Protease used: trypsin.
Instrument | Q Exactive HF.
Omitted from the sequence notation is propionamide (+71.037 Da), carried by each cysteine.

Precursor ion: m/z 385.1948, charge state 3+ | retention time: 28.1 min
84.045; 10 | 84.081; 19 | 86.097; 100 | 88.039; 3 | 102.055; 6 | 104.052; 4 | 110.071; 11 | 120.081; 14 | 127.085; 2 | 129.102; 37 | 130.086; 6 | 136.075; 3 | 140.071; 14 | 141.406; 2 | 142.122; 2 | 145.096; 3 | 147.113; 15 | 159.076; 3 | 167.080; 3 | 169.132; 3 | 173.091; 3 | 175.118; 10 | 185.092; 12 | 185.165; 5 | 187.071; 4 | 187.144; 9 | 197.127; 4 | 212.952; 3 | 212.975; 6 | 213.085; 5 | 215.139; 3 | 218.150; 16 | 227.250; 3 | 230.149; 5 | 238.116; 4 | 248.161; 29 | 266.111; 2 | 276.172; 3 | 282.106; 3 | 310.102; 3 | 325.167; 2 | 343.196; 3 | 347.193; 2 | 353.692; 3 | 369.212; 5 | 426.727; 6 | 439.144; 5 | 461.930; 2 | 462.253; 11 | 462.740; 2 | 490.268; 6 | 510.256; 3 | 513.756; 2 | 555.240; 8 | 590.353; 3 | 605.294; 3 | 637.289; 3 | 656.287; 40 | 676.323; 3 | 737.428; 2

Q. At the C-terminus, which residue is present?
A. Lysine (K)

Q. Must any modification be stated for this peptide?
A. No, none.

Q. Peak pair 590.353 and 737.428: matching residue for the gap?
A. Subtraction gives 147.075, which matches the residue mass of phenylalanine (F) (147.068).

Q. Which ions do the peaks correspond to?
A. 147.113 [y1], 248.161 [y2], 462.253 [y4], 590.353 [y5], 737.428 [y6], 369.212 [y6(2+)], 426.727 [y7(2+)], 129.102 [y1-H2O], 130.086 [y1-NH3], 230.149 [y2-H2O], 173.091 [y3-H2O(2+)], 213.085 [b2-H2O], 102.055 [a1], 343.196 [KVD internal], 490.268 [DFKV internal], 84.045 [imm. E-H2O], 84.081 [imm. K-NH3], 88.039 [imm. D], 120.081 [imm. F]

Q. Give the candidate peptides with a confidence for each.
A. {"ETADFKVDTK": "secure, 99%"}

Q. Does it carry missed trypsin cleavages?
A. 1, located after K6.

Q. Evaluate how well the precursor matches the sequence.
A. From the calculated m/z, 385.1960, an error of -3.2 ppm follows.